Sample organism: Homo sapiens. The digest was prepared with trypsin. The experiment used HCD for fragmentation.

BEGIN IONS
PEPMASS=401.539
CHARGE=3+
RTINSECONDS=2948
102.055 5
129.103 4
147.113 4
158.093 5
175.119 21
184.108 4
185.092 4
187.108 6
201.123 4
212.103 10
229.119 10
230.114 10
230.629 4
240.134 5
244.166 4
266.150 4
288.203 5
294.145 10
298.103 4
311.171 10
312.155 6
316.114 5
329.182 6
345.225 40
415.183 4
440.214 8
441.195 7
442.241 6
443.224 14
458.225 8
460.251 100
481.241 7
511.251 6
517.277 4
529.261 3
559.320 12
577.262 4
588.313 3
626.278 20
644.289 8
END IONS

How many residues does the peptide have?
The peptide has 11 residues.

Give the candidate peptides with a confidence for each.
QTVEADVN(+0.98)GLR (prob. 99%)

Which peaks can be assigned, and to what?
| m/z | ion |
|---|---|
| 102.06 | immonium E |
| 158.09 | y1-NH3 |
| 175.12 | y1 |
| 201.12 | internal TV |
| 212.10 | b2-H2O |
| 229.12 | internal VE |
| 230.11 | b2 |
| 230.63 | y4^2+ |
| 288.20 | y2 |
| 298.10 | internal EAD-H2O |
| 311.17 | b3-H2O |
| 312.16 | b3-NH3 |
| 316.11 | internal EAD |
| 329.18 | b3 |
| 345.23 | y3 |
| 415.18 | internal VEAD |
| 440.21 | b4-H2O |
| 441.20 | b4-NH3 |
| 442.24 | y4-H2O |
| 443.22 | y4-NH3 |
| 458.23 | b4 |
| 460.25 | y4 |
| 511.25 | b5-H2O |
| 529.26 | b5 |
| 559.32 | y5 |
| 626.28 | b6-H2O |
| 644.29 | b6 |

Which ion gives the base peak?
Ion: y4. m/z: 460.251. Corresponds to the last 4 residues (NGLR), charge 1+.

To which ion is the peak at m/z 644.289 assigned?
The m/z 644.289 peak is b6, meaning the first 6 residues (QTVEAD), charge 1+.

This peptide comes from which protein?
Keratin, type I cytoskeletal 16 (KRT16, P08779), residues 214 to 224.